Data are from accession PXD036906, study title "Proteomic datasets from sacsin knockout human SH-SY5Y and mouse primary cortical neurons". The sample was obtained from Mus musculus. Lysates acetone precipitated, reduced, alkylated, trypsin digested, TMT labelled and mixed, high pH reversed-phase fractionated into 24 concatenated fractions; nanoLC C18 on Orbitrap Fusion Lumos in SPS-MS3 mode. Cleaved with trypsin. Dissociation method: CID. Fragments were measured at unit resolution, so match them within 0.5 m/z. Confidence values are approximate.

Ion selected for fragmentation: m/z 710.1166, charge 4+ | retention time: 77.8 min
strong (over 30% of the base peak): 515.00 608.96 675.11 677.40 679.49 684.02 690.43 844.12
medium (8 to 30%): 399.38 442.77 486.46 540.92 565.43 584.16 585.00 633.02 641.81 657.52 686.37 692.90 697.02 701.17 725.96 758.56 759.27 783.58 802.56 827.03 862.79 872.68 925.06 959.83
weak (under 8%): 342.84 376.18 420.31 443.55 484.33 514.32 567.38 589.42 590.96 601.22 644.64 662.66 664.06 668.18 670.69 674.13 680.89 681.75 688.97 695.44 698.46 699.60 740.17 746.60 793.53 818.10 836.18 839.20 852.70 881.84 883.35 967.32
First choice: (+229.16)-EFSFVQLSDAYSTGSSLM(+57.02)PQK(+229.16) - 40%
Peak annotations: y1 376.18, b10 2+ 677.40, b11 2+ 759.27, b12 2+ 802.56, b15 2+ 925.06, y13-H2O 2+ 827.03, b13-H2O 2+ 844.12, b14-H2O 2+ 872.68, a3 565.43